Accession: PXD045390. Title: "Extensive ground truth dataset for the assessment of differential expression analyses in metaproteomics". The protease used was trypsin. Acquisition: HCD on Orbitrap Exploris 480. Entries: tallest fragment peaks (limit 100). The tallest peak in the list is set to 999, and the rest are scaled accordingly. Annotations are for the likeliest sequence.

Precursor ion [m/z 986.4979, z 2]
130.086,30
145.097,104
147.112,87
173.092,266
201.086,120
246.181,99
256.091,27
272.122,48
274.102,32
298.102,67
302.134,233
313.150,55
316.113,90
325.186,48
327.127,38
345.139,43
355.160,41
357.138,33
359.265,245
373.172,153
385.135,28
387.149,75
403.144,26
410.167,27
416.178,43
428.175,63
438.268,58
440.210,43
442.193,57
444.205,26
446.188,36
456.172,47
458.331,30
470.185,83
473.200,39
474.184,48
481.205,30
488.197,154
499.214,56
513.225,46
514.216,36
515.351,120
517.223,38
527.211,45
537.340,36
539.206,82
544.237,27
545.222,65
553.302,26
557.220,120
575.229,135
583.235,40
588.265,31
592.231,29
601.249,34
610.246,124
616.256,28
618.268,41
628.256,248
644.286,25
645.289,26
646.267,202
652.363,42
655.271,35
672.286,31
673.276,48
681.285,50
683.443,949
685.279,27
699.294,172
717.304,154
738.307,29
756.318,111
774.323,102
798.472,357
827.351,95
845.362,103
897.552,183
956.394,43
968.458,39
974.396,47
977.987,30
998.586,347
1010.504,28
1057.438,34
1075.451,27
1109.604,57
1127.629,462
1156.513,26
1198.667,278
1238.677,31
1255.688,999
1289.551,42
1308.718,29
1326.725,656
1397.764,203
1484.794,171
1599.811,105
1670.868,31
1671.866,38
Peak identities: y(1) +K 147.112 | y(2) +V 246.181 | y(3) +I 359.265 | y(4) +V 458.331 | y(5) +G 515.351 | y(7) +PA 683.443 | y(8) +D 798.472 | y(10) +TV 998.586 | y(11) +E 1127.629 | y(12) +A 1198.667 | y(13) +G 1255.688 | y(14) +A 1326.725 | y(15) +A 1397.764 | y(16) +S 1484.794 | y(17) +D 1599.811 | y(18) +A 1670.868 | b(2) +TA 173.092 | b(3) +E 302.134 | b(4) +A 373.172 | b(5) +D 488.197 | b(6) +S 575.229 | b(7) +A 646.267 | b(8) +A 717.304 | b(9) +G 774.323 | b(10) +A 845.362 | b(11) +E 974.396 | b(12) +T 1075.451 | b(14) +VD 1289.551 | y(1)-NH3 130.086 | y(14)-H2O 1308.718 | b(4)-H2O 355.160 | b(5)-H2O 470.185 | b(6)-H2O 557.220 | b(7)-H2O 628.256 | b(8)-H2O 699.294 | b(9)-H2O 756.318 | b(10)-H2O 827.351 | b(11)-H2O 956.394 | b(12)-H2O 1057.438 | b(13)-H2O 1156.513 | a(2) 145.097 | a(7) 618.268 | prec-NH3^2+ 977.987 | internal AE 201.086 | internal ADS-H2O 256.091 | internal AEA 272.122 | internal ADS 274.102 | internal EAD-H2O 298.102 | internal EAD 316.113 | internal PAGV 325.186 | internal ADSA 345.139 | internal AEAD 387.149 | internal EADS 403.144 | internal PAGVI 438.268 | internal PAGVIV 537.340 | y(18) M+1 1671.866
Top hit: TAEADSAAGAETVDPAGVIVK
Match probability: 99%
Not ruled out: none close
PTMs: none; Elemental formula: C83H138N22O33; Mass error: +0.8 ppm; Matched intensity: 81%; Bonds covered: 18 of 20; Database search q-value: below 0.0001; Protein's organism: Rhizobium johnstonii; Order not shown by the fragments: T1-A2, P15-A16